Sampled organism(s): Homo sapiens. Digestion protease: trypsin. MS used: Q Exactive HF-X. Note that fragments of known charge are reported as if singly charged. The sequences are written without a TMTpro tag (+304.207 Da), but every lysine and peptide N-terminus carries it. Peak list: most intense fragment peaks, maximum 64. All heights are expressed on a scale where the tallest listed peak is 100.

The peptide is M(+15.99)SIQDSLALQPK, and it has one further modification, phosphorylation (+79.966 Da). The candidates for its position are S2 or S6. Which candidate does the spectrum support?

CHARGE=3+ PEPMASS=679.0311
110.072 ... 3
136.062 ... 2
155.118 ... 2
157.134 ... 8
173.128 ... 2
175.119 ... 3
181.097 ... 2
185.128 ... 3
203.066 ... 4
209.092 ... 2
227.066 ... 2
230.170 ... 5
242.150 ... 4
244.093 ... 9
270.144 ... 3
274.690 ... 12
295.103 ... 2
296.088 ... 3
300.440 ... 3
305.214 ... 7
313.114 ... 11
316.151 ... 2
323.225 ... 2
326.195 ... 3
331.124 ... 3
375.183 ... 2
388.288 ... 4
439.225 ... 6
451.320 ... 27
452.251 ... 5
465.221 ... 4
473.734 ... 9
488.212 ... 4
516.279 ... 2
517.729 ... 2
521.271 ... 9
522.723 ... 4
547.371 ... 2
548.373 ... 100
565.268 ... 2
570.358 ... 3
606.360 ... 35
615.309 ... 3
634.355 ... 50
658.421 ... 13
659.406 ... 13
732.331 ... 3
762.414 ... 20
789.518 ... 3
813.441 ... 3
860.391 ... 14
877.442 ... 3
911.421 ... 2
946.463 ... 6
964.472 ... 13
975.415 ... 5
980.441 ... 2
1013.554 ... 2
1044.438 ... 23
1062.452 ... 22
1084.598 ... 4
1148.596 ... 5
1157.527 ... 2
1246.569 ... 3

Modified at S2: M(+15.99)S(+79.97)IQDSLALQPK. Fits S2, not S6: b3+ at 732.331, b4+ at 860.391 and b5+ at 975.415.

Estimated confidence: 0.99
Ion assignments:
int LA-CO 157.134
int LA 185.128
int DS 203.066
int IQ 242.150
int QD 244.093
y2++ 274.690
cleaved tag 305.214
int QDS-H2O 313.114
int DSL 316.151
int QDS 331.124
y1+ 451.320
b1+ 452.251
b2-H3PO4+ 521.271
y2+ 548.373
b3-H3PO4+ 634.355
y3-H2O+ 658.421
y3-NH3+ 659.406
b3+ 732.331
b4-H3PO4+ 762.414
y4+ 789.518
b4+ 860.391
b5-H3PO4+ 877.442
b5-CH4SO+ 911.421
b6-H3PO4+ 964.472
b5+ 975.415
b6-H2O+ 1044.438
b6+ 1062.452
b8-H3PO4+ 1148.596
b7-H2O+ 1157.527
b8+ 1246.569